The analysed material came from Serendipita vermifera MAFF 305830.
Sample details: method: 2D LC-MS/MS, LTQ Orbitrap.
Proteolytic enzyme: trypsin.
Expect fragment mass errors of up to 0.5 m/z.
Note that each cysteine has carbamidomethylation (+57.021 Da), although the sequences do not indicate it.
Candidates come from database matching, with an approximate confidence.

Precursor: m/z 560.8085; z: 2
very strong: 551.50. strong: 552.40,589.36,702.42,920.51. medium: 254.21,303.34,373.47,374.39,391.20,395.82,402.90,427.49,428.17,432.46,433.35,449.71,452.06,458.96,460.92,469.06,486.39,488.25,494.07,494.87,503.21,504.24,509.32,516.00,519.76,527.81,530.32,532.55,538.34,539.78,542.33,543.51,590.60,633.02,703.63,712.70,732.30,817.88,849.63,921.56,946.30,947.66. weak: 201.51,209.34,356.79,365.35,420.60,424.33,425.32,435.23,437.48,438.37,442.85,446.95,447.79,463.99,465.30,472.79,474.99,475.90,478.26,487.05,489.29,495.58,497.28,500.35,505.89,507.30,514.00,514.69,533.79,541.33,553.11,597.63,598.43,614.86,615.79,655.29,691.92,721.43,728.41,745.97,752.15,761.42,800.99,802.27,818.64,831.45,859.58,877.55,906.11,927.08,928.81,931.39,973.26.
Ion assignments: b3-H2O (254.21) | y2 (303.34) | y3 (374.39) | a4 (391.20) | y8++ (460.92) | y4 (488.25) | y4 isotope (489.29) | b5 (532.55) | prec-H2O++ (551.50) | y5 (589.36) | y6 (702.42) | y7 (849.63) | y8 (920.51) | y8 isotope (921.56)
First choice: VTAFITNAQR 99%
Mods: none; Monoisotopic mass: 1119.6037 Da; Matched intensity: 42%; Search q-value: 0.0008; Protein: coproporphyrinogen oxidase (M408DRAFT_24274, A0A0C2XFQ6)